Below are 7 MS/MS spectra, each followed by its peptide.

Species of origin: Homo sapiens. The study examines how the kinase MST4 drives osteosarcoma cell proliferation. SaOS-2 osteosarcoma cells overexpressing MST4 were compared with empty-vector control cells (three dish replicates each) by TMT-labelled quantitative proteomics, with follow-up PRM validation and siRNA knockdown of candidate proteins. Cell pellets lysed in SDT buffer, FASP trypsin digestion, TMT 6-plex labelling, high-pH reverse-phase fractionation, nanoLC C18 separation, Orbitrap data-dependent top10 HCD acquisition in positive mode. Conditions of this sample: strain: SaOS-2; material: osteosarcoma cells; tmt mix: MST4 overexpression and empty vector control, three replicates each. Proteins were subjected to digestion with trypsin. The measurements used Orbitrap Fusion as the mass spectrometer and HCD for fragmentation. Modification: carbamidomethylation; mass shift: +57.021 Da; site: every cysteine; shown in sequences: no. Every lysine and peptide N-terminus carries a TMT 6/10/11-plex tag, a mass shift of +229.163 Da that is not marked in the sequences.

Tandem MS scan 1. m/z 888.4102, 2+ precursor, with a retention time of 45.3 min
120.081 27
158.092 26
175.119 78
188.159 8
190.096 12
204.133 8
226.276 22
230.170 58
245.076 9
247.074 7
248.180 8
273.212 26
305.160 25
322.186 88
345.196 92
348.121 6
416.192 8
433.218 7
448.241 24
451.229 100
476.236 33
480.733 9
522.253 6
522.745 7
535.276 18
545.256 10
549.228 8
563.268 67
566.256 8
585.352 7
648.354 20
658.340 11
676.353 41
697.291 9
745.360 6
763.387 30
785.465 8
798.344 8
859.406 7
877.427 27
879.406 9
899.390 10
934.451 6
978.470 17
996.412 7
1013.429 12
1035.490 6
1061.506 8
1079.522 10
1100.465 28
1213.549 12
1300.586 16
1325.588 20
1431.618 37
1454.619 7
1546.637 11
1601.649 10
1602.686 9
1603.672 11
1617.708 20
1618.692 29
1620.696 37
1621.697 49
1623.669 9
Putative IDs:
* DMSISNTTMDEFR (confidence 99%)
Annotated peaks:
120.081 27 immonium F
158.092 26 y1-17
175.119 78 y1
188.159 8 n/a
190.096 12 n/a
204.133 8 n/a
226.276 22 n/a
230.170 58 cleaved tag
245.076 9 internal-DE
247.074 7 internal-MD
248.180 8 n/a
273.212 26 n/a
305.160 25 y2-17
322.186 88 y2
345.196 92 b1
348.121 6 internal-TMD
416.192 8 n/a
433.218 7 y3-18
448.241 24 a2
451.229 100 y3
476.236 33 b2
480.733 9 n/a
522.253 6 n/a
522.745 7 n/a
535.276 18 a3
545.256 10 b3-18
549.228 8 y4-17
563.268 67 b3
566.256 8 y4
585.352 7 n/a
648.354 20 a4
658.340 11 b4-18
676.353 41 b4
697.291 9 y5
745.360 6 n/a
763.387 30 b5
785.465 8 n/a
798.344 8 y6
859.406 7 n/a
877.427 27 b6
879.406 9 prec-18^2+
899.390 10 y7
934.451 6 n/a
978.470 17 b7
996.412 7 y8-17
1013.429 12 y8
1035.490 6 n/a
1061.506 8 b8-18
1079.522 10 b8
1100.465 28 y9
1213.549 12 y10
1300.586 16 y11
1325.588 20 b10
1431.618 37 y12
1454.619 7 b11
1546.637 11 n/a
1601.649 10 n/a
1602.686 9 n/a
1603.672 11 n/a
1617.708 20 n/a
1618.692 29 n/a
1620.696 37 n/a
1621.697 49 n/a
1623.669 9 n/a

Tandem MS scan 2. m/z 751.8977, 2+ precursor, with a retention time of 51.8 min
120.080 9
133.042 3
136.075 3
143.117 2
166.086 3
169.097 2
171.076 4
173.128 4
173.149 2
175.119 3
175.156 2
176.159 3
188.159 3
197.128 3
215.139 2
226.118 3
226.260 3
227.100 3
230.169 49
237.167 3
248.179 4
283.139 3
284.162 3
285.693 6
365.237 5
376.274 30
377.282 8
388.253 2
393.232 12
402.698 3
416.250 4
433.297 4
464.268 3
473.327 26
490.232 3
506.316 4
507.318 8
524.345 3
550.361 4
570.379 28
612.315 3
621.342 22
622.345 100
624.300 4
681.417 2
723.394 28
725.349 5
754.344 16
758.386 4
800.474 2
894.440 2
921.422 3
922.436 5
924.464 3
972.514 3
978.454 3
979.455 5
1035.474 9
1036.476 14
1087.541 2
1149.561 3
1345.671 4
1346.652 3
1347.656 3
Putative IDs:
* WYSCMLGK (confidence 90%)
Annotated peaks:
120.080 9 n/a
133.042 3 immonium C(cam)
136.075 3 immonium Y
143.117 2 n/a
166.086 3 n/a
169.097 2 n/a
171.076 4 n/a
173.128 4 n/a
173.149 2 n/a
175.119 3 n/a
175.156 2 n/a
176.159 3 n/a
188.159 3 n/a
197.128 3 n/a
215.139 2 n/a
226.118 3 n/a
226.260 3 n/a
227.100 3 n/a
230.169 49 cleaved tag
237.167 3 n/a
248.179 4 n/a
283.139 3 n/a
284.162 3 n/a
285.693 6 n/a
365.237 5 n/a
376.274 30 y1
377.282 8 n/a
388.253 2 a1
393.232 12 n/a
402.698 3 n/a
416.250 4 b1
433.297 4 y2
464.268 3 n/a
473.327 26 n/a
490.232 3 n/a
506.316 4 n/a
507.318 8 n/a
524.345 3 n/a
550.361 4 n/a
570.379 28 n/a
612.315 3 n/a
621.342 22 n/a
622.345 100 n/a
624.300 4 n/a
681.417 2 n/a
723.394 28 n/a
725.349 5 n/a
754.344 16 n/a
758.386 4 n/a
800.474 2 n/a
894.440 2 n/a
921.422 3 n/a
922.436 5 n/a
924.464 3 n/a
972.514 3 n/a
978.454 3 n/a
979.455 5 n/a
1035.474 9 n/a
1036.476 14 n/a
1087.541 2 y7
1149.561 3 n/a
1345.671 4 n/a
1346.652 3 n/a
1347.656 3 n/a

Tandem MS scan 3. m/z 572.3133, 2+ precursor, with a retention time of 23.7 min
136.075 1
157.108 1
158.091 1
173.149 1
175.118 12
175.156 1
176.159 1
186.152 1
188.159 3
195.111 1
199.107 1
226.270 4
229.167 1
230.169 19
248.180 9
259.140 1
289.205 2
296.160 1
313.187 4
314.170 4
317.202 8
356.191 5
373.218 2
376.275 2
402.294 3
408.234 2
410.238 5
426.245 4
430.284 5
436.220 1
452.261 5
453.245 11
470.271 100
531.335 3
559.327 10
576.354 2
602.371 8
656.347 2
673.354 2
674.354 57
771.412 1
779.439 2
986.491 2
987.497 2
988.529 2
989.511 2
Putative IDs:
* SLEDPPTR (confidence 99%)
Annotated peaks:
136.075 1 n/a
157.108 1 y1-18
158.091 1 y1-17
173.149 1 n/a
175.118 12 y1
175.156 1 n/a
176.159 1 n/a
186.152 1 n/a
188.159 3 n/a
195.111 1 internal-PP
199.107 1 internal-PT
226.270 4 n/a
229.167 1 n/a
230.169 19 cleaved tag
248.180 9 n/a
259.140 1 y2-17
289.205 2 a1
296.160 1 internal-PPT
313.187 4 n/a
314.170 4 n/a
317.202 8 b1
356.191 5 y3-17
373.218 2 y3
376.275 2 n/a
402.294 3 a2
408.234 2 n/a
410.238 5 n/a
426.245 4 n/a
430.284 5 b2
436.220 1 n/a
452.261 5 y4-18
453.245 11 y4-17
470.271 100 y4
531.335 3 a3
559.327 10 b3
576.354 2 n/a
602.371 8 n/a
656.347 2 b4-18
673.354 2 n/a
674.354 57 b4
771.412 1 b5
779.439 2 n/a
986.491 2 n/a
987.497 2 n/a
988.529 2 n/a
989.511 2 n/a

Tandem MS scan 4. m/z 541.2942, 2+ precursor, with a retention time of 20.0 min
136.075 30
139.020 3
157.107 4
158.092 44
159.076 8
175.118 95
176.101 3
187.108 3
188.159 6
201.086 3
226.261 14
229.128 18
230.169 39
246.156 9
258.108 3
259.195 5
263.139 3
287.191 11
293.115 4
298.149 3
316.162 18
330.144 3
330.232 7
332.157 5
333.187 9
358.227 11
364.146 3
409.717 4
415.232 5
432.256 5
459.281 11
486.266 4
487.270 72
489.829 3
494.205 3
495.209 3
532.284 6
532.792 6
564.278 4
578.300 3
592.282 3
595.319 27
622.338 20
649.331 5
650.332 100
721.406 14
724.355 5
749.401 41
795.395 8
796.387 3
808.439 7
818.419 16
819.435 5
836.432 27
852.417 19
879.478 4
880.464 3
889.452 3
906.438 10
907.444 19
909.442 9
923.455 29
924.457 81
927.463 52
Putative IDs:
* GAEYVSAR (confidence 99%)
Annotated peaks:
136.075 30 immonium Y
139.020 3 n/a
157.107 4 y1-18
158.092 44 y1-17
159.076 8 internal-SA
175.118 95 y1
176.101 3 n/a
187.108 3 internal-VS
188.159 6 n/a
201.086 3 internal-AE
226.261 14 n/a
229.128 18 y2-17
230.169 39 cleaved tag
246.156 9 y2
258.108 3 n/a
259.195 5 a1
263.139 3 internal-YV
287.191 11 b1
293.115 4 internal-EY
298.149 3 n/a
316.162 18 y3-17
330.144 3 n/a
330.232 7 a2
332.157 5 n/a
333.187 9 y3
358.227 11 b2
364.146 3 n/a
409.717 4 n/a
415.232 5 y4-17
432.256 5 y4
459.281 11 n/a
486.266 4 n/a
487.270 72 b3
489.829 3 n/a
494.205 3 n/a
495.209 3 n/a
532.284 6 prec-18^2+
532.792 6 n/a
564.278 4 n/a
578.300 3 n/a
592.282 3 n/a
595.319 27 y5
622.338 20 a4
649.331 5 n/a
650.332 100 b4
721.406 14 a5
724.355 5 y6
749.401 41 b5
795.395 8 y7
796.387 3 n/a
808.439 7 a6
818.419 16 b6-18
819.435 5 n/a
836.432 27 b6
852.417 19 n/a
879.478 4 n/a
880.464 3 n/a
889.452 3 b7-18
906.438 10 n/a
907.444 19 n/a
909.442 9 n/a
923.455 29 n/a
924.457 81 n/a
927.463 52 n/a

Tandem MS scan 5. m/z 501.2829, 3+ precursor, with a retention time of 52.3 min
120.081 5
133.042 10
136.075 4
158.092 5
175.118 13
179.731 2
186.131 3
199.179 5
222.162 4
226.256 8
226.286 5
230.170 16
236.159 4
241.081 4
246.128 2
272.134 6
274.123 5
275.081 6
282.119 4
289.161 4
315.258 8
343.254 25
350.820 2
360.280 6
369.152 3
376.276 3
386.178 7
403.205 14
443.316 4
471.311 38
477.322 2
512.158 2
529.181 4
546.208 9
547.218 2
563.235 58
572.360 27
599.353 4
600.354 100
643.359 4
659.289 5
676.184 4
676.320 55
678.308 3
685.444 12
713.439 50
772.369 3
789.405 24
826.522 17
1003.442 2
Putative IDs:
* LQELLLCNNR (confidence 99%)
Annotated peaks:
120.081 5 n/a
133.042 10 immonium C(cam)
136.075 4 n/a
158.092 5 y1-17
175.118 13 y1
179.731 2 n/a
186.131 3 n/a
199.179 5 n/a
222.162 4 n/a
226.256 8 n/a
226.286 5 n/a
230.170 16 cleaved tag
236.159 4 n/a
241.081 4 n/a
246.128 2 internal-LC-28
272.134 6 y2-17
274.123 5 internal-LC
275.081 6 internal-CN
282.119 4 y4^2+
289.161 4 y2
315.258 8 a1
343.254 25 b1
350.820 2 n/a
360.280 6 n/a
369.152 3 n/a
376.276 3 n/a
386.178 7 y3-17
403.205 14 y3
443.316 4 a2
471.311 38 b2
477.322 2 n/a
512.158 2 n/a
529.181 4 n/a
546.208 9 y4-17
547.218 2 n/a
563.235 58 y4
572.360 27 a3
599.353 4 n/a
600.354 100 b3
643.359 4 n/a
659.289 5 y5-17
676.184 4 n/a
676.320 55 y5
678.308 3 n/a
685.444 12 a4
713.439 50 b4
772.369 3 y6-17
789.405 24 y6
826.522 17 b5
1003.442 2 n/a

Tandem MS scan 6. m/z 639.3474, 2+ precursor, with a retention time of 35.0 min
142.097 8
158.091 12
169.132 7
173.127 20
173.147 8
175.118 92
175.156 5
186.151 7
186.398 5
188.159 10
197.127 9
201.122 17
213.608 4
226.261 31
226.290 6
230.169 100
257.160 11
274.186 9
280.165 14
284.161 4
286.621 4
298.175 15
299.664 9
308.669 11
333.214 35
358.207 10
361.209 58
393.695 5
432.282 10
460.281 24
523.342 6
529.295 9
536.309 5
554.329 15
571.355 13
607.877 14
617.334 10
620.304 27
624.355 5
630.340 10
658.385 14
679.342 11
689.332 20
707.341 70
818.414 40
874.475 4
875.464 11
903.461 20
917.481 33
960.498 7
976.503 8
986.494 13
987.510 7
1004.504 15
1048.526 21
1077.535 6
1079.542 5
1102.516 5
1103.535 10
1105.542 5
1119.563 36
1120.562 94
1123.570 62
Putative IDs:
* MVCSPVTVR (confidence 99%)
Annotated peaks:
142.097 8 n/a
158.091 12 y1-17
169.132 7 internal-PV-28
173.127 20 internal-VT-28
173.147 8 n/a
175.118 92 y1
175.156 5 n/a
186.151 7 n/a
186.398 5 n/a
188.159 10 n/a
197.127 9 internal-PV
201.122 17 internal-VT
213.608 4 n/a
226.261 31 n/a
226.290 6 n/a
230.169 100 cleaved tag
257.160 11 y2-17
274.186 9 y2
280.165 14 internal-PVT-18
284.161 4 internal-SPV
286.621 4 n/a
298.175 15 internal-PVT
299.664 9 n/a
308.669 11 n/a
333.214 35 a1
358.207 10 y3-17
361.209 58 b1
393.695 5 n/a
432.282 10 a2
460.281 24 b2
523.342 6 n/a
529.295 9 n/a
536.309 5 n/a
554.329 15 y5-17
571.355 13 y5
607.877 14 n/a
617.334 10 n/a
620.304 27 b3
624.355 5 n/a
630.340 10 prec-18^2+
658.385 14 y6
679.342 11 a4
689.332 20 b4-18
707.341 70 b4
818.414 40 y7
874.475 4 n/a
875.464 11 a6
903.461 20 b6
917.481 33 y8
960.498 7 n/a
976.503 8 n/a
986.494 13 b7-18
987.510 7 n/a
1004.504 15 b7
1048.526 21 n/a
1077.535 6 n/a
1079.542 5 n/a
1102.516 5 n/a
1103.535 10 n/a
1105.542 5 n/a
1119.563 36 n/a
1120.562 94 n/a
1123.570 62 n/a

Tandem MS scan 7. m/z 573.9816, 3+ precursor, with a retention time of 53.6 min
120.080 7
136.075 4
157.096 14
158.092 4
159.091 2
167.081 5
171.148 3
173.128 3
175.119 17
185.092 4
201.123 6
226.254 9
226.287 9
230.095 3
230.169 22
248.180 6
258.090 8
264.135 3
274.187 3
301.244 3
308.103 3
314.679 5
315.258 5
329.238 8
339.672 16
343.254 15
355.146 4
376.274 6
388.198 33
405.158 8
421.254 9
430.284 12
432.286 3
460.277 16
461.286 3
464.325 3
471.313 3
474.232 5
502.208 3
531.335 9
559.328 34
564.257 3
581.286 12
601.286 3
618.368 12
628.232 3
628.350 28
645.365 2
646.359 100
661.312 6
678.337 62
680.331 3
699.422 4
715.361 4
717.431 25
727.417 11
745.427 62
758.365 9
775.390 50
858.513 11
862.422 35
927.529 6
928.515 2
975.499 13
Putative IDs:
* LSESVLSPPCFVR (confidence 99%)
Annotated peaks:
120.080 7 immonium F
136.075 4 n/a
157.096 14 internal-SP-28
158.092 4 y1-17
159.091 2 n/a
167.081 5 internal-SP-18
171.148 3 n/a
173.128 3 internal-LS-28
175.119 17 y1
185.092 4 internal-SP
201.123 6 internal-LS
226.254 9 n/a
226.287 9 n/a
230.095 3 internal-PC-28
230.169 22 cleaved tag
248.180 6 n/a
258.090 8 internal-PC
264.135 3 n/a
274.187 3 y2
301.244 3 n/a
308.103 3 internal-CF
314.679 5 n/a
315.258 5 a1
329.238 8 n/a
339.672 16 y5^2+
343.254 15 b1
355.146 4 n/a
376.274 6 n/a
388.198 33 y6^2+
405.158 8 internal-PCF
421.254 9 y3
430.284 12 b2
432.286 3 n/a
460.277 16 n/a
461.286 3 n/a
464.325 3 n/a
471.313 3 n/a
474.232 5 n/a
502.208 3 internal-PPCF
531.335 9 a3
559.328 34 b3
564.257 3 y4-17
581.286 12 y4
601.286 3 n/a
618.368 12 a4
628.232 3 n/a
628.350 28 b4-18
645.365 2 n/a
646.359 100 b4
661.312 6 y5-17
678.337 62 y5
680.331 3 y12-18^2+
699.422 4 n/a
715.361 4 n/a
717.431 25 a5
727.417 11 b5-18
745.427 62 b5
758.365 9 y6-17
775.390 50 y6
858.513 11 b6
862.422 35 y7
927.529 6 b7-18
928.515 2 n/a
975.499 13 y8